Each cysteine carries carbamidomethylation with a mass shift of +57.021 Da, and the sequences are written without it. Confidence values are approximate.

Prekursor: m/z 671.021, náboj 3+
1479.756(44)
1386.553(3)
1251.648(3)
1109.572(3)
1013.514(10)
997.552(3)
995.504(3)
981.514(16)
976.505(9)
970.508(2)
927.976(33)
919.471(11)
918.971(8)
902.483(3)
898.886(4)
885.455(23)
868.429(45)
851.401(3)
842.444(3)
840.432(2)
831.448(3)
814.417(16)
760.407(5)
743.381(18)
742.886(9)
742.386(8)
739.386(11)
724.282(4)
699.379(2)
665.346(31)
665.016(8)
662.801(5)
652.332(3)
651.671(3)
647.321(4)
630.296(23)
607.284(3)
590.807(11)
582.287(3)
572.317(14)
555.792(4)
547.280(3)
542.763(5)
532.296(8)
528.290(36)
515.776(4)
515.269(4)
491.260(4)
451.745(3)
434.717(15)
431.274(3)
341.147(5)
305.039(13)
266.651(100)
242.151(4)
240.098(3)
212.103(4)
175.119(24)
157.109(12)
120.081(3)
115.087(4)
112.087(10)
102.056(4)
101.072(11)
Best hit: RGLSNPNELQAAIDSNRR (very strong, 99%)
Modified residues: none
Elemental formula: C81H139N31O29
Matched intensity: 88%
Bond coverage: 11 of 17
Protein match: AT-rich interactive domain-containing protein 3A (ARID3A, Q99856)
Location: 330-347
Protein's organism: Homo sapiens
Stretches of unproven order: G2-N5, P6-N7, S15-R17
Identified fragments: {"101.07": "imm Q", "102.06": "imm E", "112.09": "imm R-NH3", "157.11": "y1-H2O", "175.12": "y1", "212.10": "internal NP", "242.15": "internal LQ", "266.65": "y4++", "341.15": "internal PNE", "434.72": "b8++", "451.75": "y8++", "491.26": "b9++", "515.27": "y4-NH3", "515.78": "y9++", "528.29": "b5", "532.30": "y4", "572.32": "y10++", "582.29": "internal PNELQ", "590.81": "b11++", "630.30": "y5-NH3", "647.32": "y5", "665.02": "precursor-H2O+++", "665.35": "precursor-NH3+++", "739.39": "b7", "742.39": "y13++", "742.89": "y13++ M+1", "743.38": "y6-NH3", "760.41": "y6", "814.42": "y7-NH3", "831.45": "y7", "840.43": "a8", "851.40": "b8-NH3", "868.43": "b8", "885.46": "y8-NH3", "902.48": "y8", "918.97": "b17++", "919.47": "y17-NH3++", "927.98": "y17++", "981.51": "b9", "1013.51": "y9-NH3", "1109.57": "b10", "1251.65": "b12", "1479.76": "b14"}

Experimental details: The biological source of the sample is Homo sapiens. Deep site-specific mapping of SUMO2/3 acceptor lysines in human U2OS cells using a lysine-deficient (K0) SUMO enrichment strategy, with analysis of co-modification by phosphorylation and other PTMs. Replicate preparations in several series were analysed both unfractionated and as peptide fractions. Sample details: strain: U2OS; material: cells; method: Q Exactive HF. Peptides were generated by digestion with trypsin. The peptide ions were fragmented by HCD.